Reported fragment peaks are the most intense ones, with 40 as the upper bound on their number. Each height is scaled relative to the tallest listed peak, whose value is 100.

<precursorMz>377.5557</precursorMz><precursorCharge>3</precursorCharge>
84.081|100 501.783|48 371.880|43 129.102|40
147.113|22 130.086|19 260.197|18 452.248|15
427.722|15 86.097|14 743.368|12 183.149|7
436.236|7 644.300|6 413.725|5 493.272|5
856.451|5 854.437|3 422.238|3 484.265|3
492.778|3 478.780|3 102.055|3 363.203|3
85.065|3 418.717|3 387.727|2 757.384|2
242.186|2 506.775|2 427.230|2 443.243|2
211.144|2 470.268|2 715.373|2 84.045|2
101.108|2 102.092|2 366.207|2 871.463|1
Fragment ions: E-H2O immonium at 84.045, K-NH3 immonium at 84.081, L/I immonium at 86.097, a1 at 101.108, E immonium at 102.055, y1-H2O at 129.102, y1-NH3 at 130.086, y1 at 147.113, b2-NH3 at 211.144, y2-H2O at 242.186, y2 at 260.197, b6-NH3++ at 363.203, precursor-NH3+++ at 371.880, y6++ at 387.727, b7-H2O++ at 427.230, b7-NH3++ at 427.722, b7++ at 436.236, y7-H2O++ at 443.243, y7++ at 452.248, b8-NH3++ at 484.265, b8++ at 492.778, y8-NH3++ at 493.272, y8++ at 501.783, b7-NH3 at 854.437, b7 at 871.463
Top hit: KVERQTELK
Conf.: 99%
Competing matches: none found
PTMs: none; Molecular formula: C48H87N15O16; Precursor mass error: -0.2 ppm; Matched intensity: 87%; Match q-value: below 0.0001; Measured neutral mass: 1129.645 Da

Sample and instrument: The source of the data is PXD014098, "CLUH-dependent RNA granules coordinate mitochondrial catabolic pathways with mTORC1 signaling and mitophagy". The biological material was derived from Mus musculus. The sample: material: primary hepatocytes; genotype: liver-specific Cluh knockout. Digestion of the proteins employed trypsin. Fragmentation: HCD; instrument: Q Exactive.